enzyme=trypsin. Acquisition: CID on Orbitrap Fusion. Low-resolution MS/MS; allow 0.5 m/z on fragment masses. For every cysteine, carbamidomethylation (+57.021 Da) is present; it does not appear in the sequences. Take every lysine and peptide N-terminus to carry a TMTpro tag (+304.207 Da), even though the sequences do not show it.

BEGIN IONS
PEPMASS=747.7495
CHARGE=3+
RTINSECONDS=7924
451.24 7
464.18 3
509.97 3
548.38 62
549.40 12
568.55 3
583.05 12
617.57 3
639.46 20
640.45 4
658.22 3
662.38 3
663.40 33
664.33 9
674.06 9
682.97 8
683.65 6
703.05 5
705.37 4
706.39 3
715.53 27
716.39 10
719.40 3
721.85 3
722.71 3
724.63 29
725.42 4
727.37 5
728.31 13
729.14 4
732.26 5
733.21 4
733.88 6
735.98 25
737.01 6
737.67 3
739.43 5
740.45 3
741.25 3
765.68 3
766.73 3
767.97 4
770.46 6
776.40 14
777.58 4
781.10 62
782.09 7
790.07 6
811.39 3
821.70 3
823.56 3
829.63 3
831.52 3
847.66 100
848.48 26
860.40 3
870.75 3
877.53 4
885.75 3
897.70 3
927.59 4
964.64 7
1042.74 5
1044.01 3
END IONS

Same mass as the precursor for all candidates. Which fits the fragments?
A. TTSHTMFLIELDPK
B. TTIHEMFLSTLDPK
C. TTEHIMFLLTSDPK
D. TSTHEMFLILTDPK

B, namely TTIHEMFLSTLDPK. Matched fragment ions of the b and y series: 10 for A, 13 for B, 8 for C and 9 for D.

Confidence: 99%
Ions assigned:
451.24  y_1
548.38  y_2
549.40  y_2 iso1
583.05  b_7++
639.46  b_8++
663.40  y_3
664.33  y_3 iso1
674.06  b_9-H2O++
724.63  b_10-H2O++
776.40  y_4
777.58  y_4 iso1
781.10  b_11-H2O++
847.66  b_12++
877.53  y_5
964.64  y_6